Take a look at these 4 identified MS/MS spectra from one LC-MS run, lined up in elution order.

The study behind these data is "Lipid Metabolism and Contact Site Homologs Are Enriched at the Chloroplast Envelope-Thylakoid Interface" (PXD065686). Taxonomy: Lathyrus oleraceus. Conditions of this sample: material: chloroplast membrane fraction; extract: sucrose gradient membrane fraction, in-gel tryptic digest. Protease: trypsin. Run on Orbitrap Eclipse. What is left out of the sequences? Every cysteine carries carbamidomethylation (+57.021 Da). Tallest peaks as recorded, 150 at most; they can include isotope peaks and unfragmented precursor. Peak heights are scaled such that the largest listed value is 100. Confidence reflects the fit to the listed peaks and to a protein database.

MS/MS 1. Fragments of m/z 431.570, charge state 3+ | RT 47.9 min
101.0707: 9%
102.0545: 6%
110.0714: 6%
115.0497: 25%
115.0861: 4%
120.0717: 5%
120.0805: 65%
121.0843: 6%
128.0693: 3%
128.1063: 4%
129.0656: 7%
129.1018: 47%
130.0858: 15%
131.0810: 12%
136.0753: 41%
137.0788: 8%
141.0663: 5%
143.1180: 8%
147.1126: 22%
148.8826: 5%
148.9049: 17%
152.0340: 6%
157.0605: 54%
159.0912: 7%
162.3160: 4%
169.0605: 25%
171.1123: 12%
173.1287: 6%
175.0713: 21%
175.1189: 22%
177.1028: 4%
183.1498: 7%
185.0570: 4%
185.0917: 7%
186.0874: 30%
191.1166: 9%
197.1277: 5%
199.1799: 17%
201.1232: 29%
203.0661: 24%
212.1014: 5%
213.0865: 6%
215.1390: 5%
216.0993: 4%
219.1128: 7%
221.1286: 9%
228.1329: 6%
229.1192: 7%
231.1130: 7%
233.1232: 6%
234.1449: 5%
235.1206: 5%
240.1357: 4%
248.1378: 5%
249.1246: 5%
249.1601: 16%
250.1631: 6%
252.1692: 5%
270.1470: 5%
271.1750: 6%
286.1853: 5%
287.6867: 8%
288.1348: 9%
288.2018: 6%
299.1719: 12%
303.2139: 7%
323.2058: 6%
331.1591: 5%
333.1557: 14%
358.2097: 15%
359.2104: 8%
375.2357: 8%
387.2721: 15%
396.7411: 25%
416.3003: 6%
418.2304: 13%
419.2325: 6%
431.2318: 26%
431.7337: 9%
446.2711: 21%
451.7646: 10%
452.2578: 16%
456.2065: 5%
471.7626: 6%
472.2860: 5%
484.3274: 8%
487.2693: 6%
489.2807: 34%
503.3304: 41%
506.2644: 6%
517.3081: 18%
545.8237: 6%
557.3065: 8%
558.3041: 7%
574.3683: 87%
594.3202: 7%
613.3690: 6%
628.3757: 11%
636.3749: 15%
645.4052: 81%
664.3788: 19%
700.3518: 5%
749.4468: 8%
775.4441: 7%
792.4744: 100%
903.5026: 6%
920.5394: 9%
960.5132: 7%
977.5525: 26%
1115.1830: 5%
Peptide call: SDIGQFAASIRK (99%)
Monoisotopic mass: 1291.6884 Da
Share of listed intensity explained: 55%
Species: Pisum sativum
Measured neutral mass: 1291.688 Da
Matched peaks: {"101.0707": "Q immonium", "120.0805": "F immonium", "121.0843": "F immonium M+1", "129.1018": "y1-18", "130.0858": "y1-17", "143.1180": "IG-28 internal", "147.1126": "y1", "171.1123": "IG internal", "173.1287": "SI-28 internal", "175.0713": "a2", "185.0570": "b2-18", "186.0874": "GQ internal", "191.1166": "FA-28 internal", "201.1232": "SI internal", "203.0661": "b2", "219.1128": "FA internal", "229.1192": "DI internal", "252.1692": "y4^2", "286.1853": "y2-17", "287.6867": "y5^2", "299.1719": "IGQ internal", "303.2139": "y2", "323.2058": "y6^2", "333.1557": "GQF internal", "396.7411": "y7^2", "416.3003": "y3", "451.7646": "y8-18^2", "452.2578": "y8-17^2", "489.2807": "y9^2", "503.3304": "y4", "545.8237": "y10^2", "574.3683": "y5", "628.3757": "y6-17", "645.4052": "y6", "775.4441": "y7-17", "792.4744": "y7", "903.5026": "y8-17", "920.5394": "y8", "977.5525": "y9"}

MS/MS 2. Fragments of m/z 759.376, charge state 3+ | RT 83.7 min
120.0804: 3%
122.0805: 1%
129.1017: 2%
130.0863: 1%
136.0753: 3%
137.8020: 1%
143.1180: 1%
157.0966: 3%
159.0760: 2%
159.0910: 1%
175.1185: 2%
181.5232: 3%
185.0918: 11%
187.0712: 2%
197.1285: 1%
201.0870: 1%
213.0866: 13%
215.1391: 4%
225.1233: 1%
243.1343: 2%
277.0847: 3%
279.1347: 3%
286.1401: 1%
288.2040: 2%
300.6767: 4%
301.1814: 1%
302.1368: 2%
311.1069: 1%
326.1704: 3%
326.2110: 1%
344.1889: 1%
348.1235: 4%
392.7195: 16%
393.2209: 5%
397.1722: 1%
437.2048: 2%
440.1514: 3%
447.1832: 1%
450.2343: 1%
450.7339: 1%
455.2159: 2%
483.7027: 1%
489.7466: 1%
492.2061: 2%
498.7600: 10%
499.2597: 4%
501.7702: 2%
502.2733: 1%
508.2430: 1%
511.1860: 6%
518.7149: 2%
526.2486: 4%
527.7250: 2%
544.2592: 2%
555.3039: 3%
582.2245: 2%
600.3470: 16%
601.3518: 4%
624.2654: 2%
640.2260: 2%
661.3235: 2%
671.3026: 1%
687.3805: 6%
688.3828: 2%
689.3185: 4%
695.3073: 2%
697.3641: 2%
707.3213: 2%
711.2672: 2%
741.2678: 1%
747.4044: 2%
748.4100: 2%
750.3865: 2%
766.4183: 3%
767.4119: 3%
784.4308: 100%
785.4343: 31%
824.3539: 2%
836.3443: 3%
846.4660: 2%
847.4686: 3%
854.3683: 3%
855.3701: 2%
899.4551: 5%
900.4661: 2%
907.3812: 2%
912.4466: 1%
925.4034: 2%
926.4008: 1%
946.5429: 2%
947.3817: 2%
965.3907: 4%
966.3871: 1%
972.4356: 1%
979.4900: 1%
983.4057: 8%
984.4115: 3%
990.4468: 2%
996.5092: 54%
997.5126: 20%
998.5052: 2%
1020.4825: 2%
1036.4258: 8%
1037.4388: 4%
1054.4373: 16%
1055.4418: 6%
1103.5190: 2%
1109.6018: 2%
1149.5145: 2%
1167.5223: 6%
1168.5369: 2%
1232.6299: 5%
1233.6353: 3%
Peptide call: ELTEAYM(ox)EALIPDPSPTNIR (99%)
Monoisotopic mass: 2275.1042 Da
Share of listed intensity explained: 82%
Species: Pisum sativum
Measured neutral mass: 2275.106 Da
Matched peaks: {"136.0753": "Y immonium", "157.0966": "PS-28 internal", "175.1185": "y1", "185.0918": "PS internal", "201.0870": "EA internal", "213.0866": "PD internal", "215.1391": "a2", "225.1233": "b2-18", "243.1343": "b2", "277.0847": "M(ox)E internal", "286.1401": "SPT internal", "288.2040": "y2", "300.6767": "y5^2", "301.1814": "y5^2 M+1", "302.1368": "TEA internal", "311.1069": "YM(ox) internal", "326.1704": "b3-18", "344.1889": "y6^2", "348.1235": "M(ox)EA internal", "392.7195": "y7^2", "393.2209": "y7^2 M+1", "397.1722": "PDPS internal", "440.1514": "YM(ox)E internal", "450.2343": "y8^2", "450.7339": "y8^2 M+1", "455.2159": "b4-18", "489.7466": "y9-18^2", "498.7600": "y9^2", "499.2597": "y9^2 M+1", "511.1860": "EAYM(ox) internal", "526.2486": "b5-18", "544.2592": "b5", "555.3039": "y10^2", "600.3470": "y5", "601.3518": "y5 M+1", "687.3805": "y6", "688.3828": "y6 M+1", "689.3185": "b6-18", "707.3213": "b6", "766.4183": "y7-18", "767.4119": "y7-17", "784.4308": "y7", "785.4343": "y7 M+1", "836.3443": "b7-18", "854.3683": "b7", "855.3701": "b7 M+1", "899.4551": "y8", "900.4661": "y8 M+1", "965.3907": "b8-18", "966.3871": "b8-18 M+1", "979.4900": "y9-17", "983.4057": "b8", "984.4115": "b8 M+1", "990.4468": "b9-64", "996.5092": "y9", "997.5126": "y9 M+1", "1036.4258": "b9-18", "1054.4373": "b9", "1055.4418": "b9 M+1", "1103.5190": "b10-64", "1109.6018": "y10", "1149.5145": "b10-18", "1167.5223": "b10"}

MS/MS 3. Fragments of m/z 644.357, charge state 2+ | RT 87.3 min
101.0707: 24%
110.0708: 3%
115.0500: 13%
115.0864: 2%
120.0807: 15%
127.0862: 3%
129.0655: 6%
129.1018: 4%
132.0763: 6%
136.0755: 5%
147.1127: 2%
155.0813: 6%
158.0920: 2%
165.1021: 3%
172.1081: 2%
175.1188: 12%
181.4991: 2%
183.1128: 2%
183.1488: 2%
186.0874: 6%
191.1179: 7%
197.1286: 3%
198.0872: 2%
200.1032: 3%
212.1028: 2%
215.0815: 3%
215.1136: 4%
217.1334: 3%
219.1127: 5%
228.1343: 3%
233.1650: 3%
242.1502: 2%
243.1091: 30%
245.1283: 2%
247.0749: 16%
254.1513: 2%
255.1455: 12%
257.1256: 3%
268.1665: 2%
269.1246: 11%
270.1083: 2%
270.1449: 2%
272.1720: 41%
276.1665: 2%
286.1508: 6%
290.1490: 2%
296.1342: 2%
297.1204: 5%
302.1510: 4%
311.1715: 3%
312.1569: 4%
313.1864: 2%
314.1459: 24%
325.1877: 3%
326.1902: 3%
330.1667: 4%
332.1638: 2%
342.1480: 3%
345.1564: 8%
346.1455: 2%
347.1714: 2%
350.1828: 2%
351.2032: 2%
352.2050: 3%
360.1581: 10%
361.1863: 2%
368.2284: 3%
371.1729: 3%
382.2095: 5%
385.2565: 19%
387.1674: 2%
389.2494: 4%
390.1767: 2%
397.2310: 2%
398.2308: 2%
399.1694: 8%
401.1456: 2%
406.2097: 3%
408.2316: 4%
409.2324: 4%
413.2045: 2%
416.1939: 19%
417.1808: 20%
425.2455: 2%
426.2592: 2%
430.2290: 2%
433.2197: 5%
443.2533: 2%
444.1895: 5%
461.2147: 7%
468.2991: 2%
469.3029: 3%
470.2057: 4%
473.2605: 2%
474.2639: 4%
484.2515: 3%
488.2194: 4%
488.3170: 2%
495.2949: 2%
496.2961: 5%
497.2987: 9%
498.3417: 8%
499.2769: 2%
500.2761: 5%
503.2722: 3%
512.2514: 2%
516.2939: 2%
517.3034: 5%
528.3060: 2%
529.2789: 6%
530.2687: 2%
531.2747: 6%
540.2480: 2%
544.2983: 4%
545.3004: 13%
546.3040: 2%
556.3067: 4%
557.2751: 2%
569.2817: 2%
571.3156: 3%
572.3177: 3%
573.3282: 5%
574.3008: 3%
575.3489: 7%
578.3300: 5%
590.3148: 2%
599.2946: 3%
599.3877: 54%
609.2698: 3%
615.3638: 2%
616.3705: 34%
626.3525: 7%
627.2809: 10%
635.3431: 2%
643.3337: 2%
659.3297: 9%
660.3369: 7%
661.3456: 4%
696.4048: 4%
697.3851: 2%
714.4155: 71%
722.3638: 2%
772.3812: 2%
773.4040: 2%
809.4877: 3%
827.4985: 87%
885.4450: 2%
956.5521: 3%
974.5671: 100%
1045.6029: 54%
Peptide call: GGQAFLDTLLPR (99%)
Monoisotopic mass: 1286.6983 Da
Share of listed intensity explained: 59%
Species: Pisum sativum
Measured neutral mass: 1286.699 Da
Matched peaks: {"101.0707": "Q immonium", "115.0500": "b2", "120.0807": "F immonium", "158.0920": "y1-17", "172.1081": "QA-28 internal", "175.1188": "y1", "186.0874": "GQ internal", "191.1179": "AF-28 internal", "200.1032": "QA internal", "215.1136": "a3", "219.1127": "AF internal", "243.1091": "b3", "255.1455": "y2-17", "257.1256": "GQA internal", "272.1720": "y2", "286.1508": "a4", "296.1342": "b4-18", "297.1204": "b4-17", "312.1569": "LDT-18 internal", "314.1459": "b4", "330.1667": "LDT internal", "347.1714": "QAF internal", "368.2284": "y3-17", "385.2565": "y3", "433.2197": "a5", "443.2533": "LDTL internal", "444.1895": "b5-17", "461.2147": "b5", "498.3417": "y4", "546.3040": "a6", "557.2751": "b6-17", "574.3008": "b6", "578.3300": "y10-18^2", "599.3877": "y5", "696.4048": "y6-18", "697.3851": "y6-17", "714.4155": "y6", "809.4877": "y7-18", "827.4985": "y7", "885.4450": "b9-18", "956.5521": "y8-18", "974.5671": "y8", "1045.6029": "y9"}

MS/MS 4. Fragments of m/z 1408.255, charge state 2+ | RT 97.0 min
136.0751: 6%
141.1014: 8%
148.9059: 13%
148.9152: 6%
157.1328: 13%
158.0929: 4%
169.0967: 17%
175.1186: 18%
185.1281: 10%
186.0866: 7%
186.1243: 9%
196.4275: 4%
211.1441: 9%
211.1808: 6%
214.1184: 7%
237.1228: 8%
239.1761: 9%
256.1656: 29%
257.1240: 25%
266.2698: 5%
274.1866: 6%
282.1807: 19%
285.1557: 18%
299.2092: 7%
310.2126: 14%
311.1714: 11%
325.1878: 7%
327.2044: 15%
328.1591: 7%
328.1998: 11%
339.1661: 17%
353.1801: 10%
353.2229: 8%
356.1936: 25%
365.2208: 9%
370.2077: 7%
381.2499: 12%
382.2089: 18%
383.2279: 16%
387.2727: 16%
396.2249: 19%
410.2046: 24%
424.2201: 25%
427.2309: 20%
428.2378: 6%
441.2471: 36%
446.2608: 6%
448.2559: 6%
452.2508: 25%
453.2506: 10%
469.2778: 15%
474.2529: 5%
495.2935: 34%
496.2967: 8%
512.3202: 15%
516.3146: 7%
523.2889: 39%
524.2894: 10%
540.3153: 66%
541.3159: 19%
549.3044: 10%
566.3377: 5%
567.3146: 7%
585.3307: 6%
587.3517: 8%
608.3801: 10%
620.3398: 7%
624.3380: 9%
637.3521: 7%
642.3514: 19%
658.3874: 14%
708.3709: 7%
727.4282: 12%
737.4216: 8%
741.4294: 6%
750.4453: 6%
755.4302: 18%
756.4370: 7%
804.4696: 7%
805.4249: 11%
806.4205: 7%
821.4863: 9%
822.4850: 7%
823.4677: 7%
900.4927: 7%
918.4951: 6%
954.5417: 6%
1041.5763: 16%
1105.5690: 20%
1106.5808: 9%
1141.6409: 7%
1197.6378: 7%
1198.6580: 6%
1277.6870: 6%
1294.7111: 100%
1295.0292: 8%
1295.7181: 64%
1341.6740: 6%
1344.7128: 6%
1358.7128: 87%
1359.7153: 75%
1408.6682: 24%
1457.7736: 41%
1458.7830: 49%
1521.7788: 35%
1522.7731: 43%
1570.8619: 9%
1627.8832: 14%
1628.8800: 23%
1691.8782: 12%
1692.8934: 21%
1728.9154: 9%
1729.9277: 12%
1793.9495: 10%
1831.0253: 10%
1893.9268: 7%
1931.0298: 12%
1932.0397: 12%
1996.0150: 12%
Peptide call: ALAANVPAITTTGIYPGVSNVM(ox)AAELVR (99%)
Monoisotopic mass: 2814.4950 Da
Share of listed intensity explained: 68%
Species: Pisum sativum
Measured neutral mass: 2814.495 Da
Matched peaks: {"136.0751": "Y immonium", "141.1014": "PA-28 internal", "157.1328": "a2", "158.0929": "y1-17", "169.0967": "PA internal", "175.1186": "y1", "185.1281": "b2", "186.0866": "AN internal", "186.1243": "NV-28 internal", "214.1184": "NV internal", "256.1656": "b3", "257.1240": "AAN internal", "274.1866": "y2", "282.1807": "PAI internal", "285.1557": "ANV internal", "299.2092": "a4", "311.1714": "NVP internal", "327.2044": "b4", "356.1936": "AANV internal", "370.2077": "LAAN internal", "381.2499": "VPAI internal", "382.2089": "ANVP internal", "383.2279": "PAIT internal", "387.2727": "y3", "424.2201": "b5-17", "441.2471": "b5", "512.3202": "a6", "516.3146": "y4", "523.2889": "b6-17", "524.2894": "b6-17 M+1", "540.3153": "b6", "541.3159": "b6 M+1", "587.3517": "y5", "620.3398": "b7-17", "658.3874": "y6", "741.4294": "y7-64", "804.4696": "b9-17", "805.4249": "y7", "821.4863": "b9", "822.4850": "b9 M+1", "954.5417": "y9-64", "1041.5763": "y10-64", "1105.5690": "y10", "1106.5808": "y10 M+1", "1294.7111": "y13-64", "1295.7181": "y13-64 M+1", "1341.6740": "y13-17", "1358.7128": "y13", "1359.7153": "y13 M+1", "1457.7736": "y14-64", "1458.7830": "y14-64 M+1", "1521.7788": "y14", "1522.7731": "y14 M+1", "1570.8619": "y15-64", "1627.8832": "y16-64", "1628.8800": "y16-64 M+1", "1691.8782": "y16", "1692.8934": "y16 M+1", "1931.0298": "y19-64", "1932.0397": "y19-64 M+1"}